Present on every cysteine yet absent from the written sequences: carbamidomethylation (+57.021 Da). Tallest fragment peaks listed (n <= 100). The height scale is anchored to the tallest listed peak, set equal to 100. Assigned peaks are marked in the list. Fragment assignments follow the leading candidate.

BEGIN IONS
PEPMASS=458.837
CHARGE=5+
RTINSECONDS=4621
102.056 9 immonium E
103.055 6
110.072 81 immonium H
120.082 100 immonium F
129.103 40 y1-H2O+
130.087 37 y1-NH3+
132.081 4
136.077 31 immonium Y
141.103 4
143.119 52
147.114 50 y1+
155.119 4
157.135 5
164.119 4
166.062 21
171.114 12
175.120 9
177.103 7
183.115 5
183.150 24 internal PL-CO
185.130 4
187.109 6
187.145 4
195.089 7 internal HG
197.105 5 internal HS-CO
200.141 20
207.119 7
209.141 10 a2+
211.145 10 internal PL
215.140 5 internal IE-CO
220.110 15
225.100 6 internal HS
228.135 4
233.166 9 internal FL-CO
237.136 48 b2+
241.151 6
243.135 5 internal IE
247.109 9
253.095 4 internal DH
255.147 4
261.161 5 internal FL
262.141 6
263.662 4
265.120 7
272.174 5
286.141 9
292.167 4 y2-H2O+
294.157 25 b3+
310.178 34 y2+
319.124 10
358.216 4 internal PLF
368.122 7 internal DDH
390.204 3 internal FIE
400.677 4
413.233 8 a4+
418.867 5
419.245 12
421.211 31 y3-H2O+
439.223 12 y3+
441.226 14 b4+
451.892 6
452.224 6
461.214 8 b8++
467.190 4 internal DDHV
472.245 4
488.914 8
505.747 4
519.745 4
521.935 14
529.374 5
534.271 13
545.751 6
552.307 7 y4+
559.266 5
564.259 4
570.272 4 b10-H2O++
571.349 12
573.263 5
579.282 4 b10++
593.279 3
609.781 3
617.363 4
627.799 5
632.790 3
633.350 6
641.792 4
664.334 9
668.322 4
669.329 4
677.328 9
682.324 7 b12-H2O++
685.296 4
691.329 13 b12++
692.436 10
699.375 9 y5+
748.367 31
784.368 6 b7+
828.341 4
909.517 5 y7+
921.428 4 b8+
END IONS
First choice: VHGFLDDHVHSHPLFIEYK
Confidence: 99%
PTMs: none; Calculated mass: 2289.1331 Da; Explained intensity: 60%; Bond coverage: 12 of 18; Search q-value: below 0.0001; Protein's organism: Candida albicans; Neutral mass: 2289.149 Da; Stretches of unproven order: V1-H2, L5-D7, V9-H10, S11-H12, P13-L14

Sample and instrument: Material from Candida albicans was analysed. Recorded for this sample: material: isolated mitochondria; extract: FASP trypsin digest. The proteins had been digested by trypsin. These are HCD spectra acquired on LTQ Orbitrap Elite.